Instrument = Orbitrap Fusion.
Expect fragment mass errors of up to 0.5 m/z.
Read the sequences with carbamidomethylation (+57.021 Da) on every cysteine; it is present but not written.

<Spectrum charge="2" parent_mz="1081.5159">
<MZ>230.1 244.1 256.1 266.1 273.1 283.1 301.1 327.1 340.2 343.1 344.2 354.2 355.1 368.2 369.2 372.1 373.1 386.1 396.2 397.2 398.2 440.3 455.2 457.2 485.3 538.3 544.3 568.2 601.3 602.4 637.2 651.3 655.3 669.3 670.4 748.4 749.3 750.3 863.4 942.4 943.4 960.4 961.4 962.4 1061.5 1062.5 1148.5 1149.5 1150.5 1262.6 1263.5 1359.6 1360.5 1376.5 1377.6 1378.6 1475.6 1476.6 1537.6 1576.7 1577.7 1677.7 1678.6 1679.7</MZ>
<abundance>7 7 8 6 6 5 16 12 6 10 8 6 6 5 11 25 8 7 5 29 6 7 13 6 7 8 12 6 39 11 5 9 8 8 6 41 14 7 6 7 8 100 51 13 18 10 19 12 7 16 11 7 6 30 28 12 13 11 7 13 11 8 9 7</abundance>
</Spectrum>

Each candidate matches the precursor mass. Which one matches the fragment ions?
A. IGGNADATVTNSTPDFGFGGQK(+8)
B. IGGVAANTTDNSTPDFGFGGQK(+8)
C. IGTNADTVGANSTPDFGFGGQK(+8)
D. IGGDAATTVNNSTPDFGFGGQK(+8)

D
Matched b and y ion counts: 11 for A, 14 for B, 13 for C and 17 for D.

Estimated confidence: firm, 99%
Matched peaks:
266.1  y_2-NH3
283.1  y_2
340.2  y_3
343.1  b_4
386.1  a_5
396.2  b_5-H2O
397.2  y_4
398.2  y_4 isotope
457.2  a_6
485.3  b_6
544.3  y_5
568.2  b_7-H2O
601.3  y_6
602.4  y_6 isotope
669.3  b_8-H2O
748.4  y_7
749.3  y_7 isotope
863.4  y_8
942.4  y_9-H2O
943.4  y_9-NH3
960.4  y_9
961.4  y_9 isotope
1061.5  y_10
1062.5  y_10 isotope
1148.5  y_11
1149.5  y_11 isotope
1262.6  y_12
1263.5  y_12 isotope
1359.6  y_13-NH3
1360.5  y_13-NH3 isotope
1376.5  y_13
1377.6  y_13 isotope
1475.6  y_14
1476.6  y_14 isotope
1576.7  y_15
1577.7  y_15 isotope
1677.7  y_16
1678.6  y_16 isotope